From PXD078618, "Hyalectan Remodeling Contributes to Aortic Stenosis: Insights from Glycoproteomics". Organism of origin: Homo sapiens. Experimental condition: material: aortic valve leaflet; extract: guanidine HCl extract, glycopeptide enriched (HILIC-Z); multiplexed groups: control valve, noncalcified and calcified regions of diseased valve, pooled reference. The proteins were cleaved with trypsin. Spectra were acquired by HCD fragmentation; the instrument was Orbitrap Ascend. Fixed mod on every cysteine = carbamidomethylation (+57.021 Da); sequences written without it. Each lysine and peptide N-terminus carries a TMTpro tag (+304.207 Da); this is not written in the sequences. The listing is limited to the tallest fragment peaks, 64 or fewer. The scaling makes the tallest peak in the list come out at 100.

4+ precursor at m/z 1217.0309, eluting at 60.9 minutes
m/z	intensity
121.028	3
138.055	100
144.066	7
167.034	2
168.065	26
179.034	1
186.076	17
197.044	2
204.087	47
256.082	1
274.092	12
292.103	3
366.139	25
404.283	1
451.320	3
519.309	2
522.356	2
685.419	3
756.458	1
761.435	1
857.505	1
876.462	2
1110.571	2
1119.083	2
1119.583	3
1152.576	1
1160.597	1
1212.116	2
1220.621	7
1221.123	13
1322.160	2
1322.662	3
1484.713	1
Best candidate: VDLEDFENNTAYAK with an N-glycan of about 2628 Da, composition not settled
How sure: high, 90%
Fragment ions: 138.055 HexNAc fragment; 144.066 HexNAc fragment; 168.065 HexNAc-2H2O; 186.076 HexNAc-H2O; 204.087 HexNAc; 274.092 NeuAc-H2O; 292.103 NeuAc; 366.139 HexHexNAc; 404.283 b1; 451.320 y1; 519.309 b2; 522.356 y2; 685.419 y3; 756.458 y4; 761.435 b4; 857.505 y5; 876.462 b5; 1119.083 Y0++; 1119.583 Y0++ M+1; 1152.576 b7; 1220.621 Y1++; 1221.123 Y1++ M+1; 1322.160 Y2++; 1322.662 Y2++ M+1